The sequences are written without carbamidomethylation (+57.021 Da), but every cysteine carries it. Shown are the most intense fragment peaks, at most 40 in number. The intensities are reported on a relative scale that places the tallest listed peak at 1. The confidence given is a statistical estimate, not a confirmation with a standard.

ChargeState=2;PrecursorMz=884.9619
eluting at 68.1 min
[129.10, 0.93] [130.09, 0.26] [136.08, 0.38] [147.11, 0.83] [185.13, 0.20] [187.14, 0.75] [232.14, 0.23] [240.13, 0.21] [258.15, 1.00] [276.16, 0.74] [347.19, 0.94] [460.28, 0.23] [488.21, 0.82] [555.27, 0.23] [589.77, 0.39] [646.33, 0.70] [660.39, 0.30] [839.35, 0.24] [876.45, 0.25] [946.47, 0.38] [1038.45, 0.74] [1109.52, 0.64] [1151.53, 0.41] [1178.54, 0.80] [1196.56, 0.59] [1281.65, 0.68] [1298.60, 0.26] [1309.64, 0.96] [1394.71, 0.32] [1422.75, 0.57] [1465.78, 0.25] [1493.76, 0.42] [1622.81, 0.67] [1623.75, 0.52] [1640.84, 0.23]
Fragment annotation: y1 (147.11), y2 (276.16), y3 (347.19), y4 (460.28), y6 (660.39), b4 (488.21), b8 (946.47), b9^2 (555.27), b10 (1196.56), b11 (1309.64), b13 (1493.76), b14 (1622.81), y1-H2O (129.10), y1-NH3 (130.09), y2-H2O (258.15), b10-H2O (1178.54), b10-H2O^2 (589.77), b11-H2O^2 (646.33), a11 (1281.65), a13 (1465.78), p-NH3^2 (876.45), LA internal (185.13), imm. Y (136.08)
Shortlist:
  SRDEPFTLYSLLAEK, probability 0.99
Formula: C80H125N19O26 | Calculated monoisotopic mass: 1767.9043 Da | Precursor mass error: +2.8 ppm | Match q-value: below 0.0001 | Organism: Brucella abortus | Observed mass: 1767.909 Da

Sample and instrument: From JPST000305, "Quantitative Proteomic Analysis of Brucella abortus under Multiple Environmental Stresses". The sample is from Brucella abortus. Cells were washed, sonicated in lysis buffer, then proteins were reduced, alkylated and trypsin-digested in solution. Nano-LC C18, 195 min gradient, Q Exactive HF, data-dependent top-15 HCD, label-free quantification with Proteome Discoverer/SEQUEST. Cleaved with trypsin.